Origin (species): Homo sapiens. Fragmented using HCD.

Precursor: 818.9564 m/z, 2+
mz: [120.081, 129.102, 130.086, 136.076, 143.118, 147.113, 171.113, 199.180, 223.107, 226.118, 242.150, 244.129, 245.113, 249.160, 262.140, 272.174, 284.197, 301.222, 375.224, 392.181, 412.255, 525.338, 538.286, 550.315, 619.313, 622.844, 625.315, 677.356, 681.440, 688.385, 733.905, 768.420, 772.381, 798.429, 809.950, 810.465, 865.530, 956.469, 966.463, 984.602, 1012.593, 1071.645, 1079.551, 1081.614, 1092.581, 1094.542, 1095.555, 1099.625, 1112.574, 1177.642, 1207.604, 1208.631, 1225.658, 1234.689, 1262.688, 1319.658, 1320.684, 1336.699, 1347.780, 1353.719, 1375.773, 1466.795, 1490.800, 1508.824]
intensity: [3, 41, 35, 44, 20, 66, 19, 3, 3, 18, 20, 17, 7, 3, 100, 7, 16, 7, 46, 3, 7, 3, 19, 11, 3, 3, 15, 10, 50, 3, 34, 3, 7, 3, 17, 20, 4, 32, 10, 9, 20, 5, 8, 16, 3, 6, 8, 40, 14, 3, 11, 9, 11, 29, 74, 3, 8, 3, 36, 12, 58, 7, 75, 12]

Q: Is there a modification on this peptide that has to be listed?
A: No, nothing to report.

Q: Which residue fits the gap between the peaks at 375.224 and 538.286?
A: The step is 163.062; tyrosine (Y) has residue mass 163.063 and matches it.

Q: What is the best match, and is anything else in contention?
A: GILQLRPSFSYLDK (99%)

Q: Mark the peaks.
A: 120.081 immonium F, 129.102 y1-H2O+, 130.086 y1-NH3+, 136.076 immonium Y, 143.118 a2+, 147.113 y1+, 171.113 b2+, 242.150 int(LQ), 244.129 y2-H2O+, 245.113 y2-NH3+, 262.140 y2+, 284.197 b3+, 375.224 y3+, 392.181 int(YLD), 412.255 b4+, 525.338 b5+, 538.286 y4+, 550.315 b10++, 622.844 b11-H2O++, 625.315 y5+, 677.356 y11++, 681.440 b6+, 688.385 b12++, 733.905 y12++, 772.381 y6+, 809.950 precursor-H2O++, 865.530 b8+, 956.469 y8+, 984.602 a9+, 1012.593 b9+, 1081.614 b10-H2O+, 1095.555 y9-NH3+, 1099.625 b10+, 1112.574 y9+, 1208.631 y10-NH3+, 1225.658 y10+, 1234.689 a11+, 1262.688 b11+, 1336.699 y11-NH3+, 1347.780 a12+, 1353.719 y11+, 1375.773 b12+, 1466.795 y12+, 1490.800 b13+

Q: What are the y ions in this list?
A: y1, y2, y3, y4, y5, y6, y8, y9, y10, y11 and y12.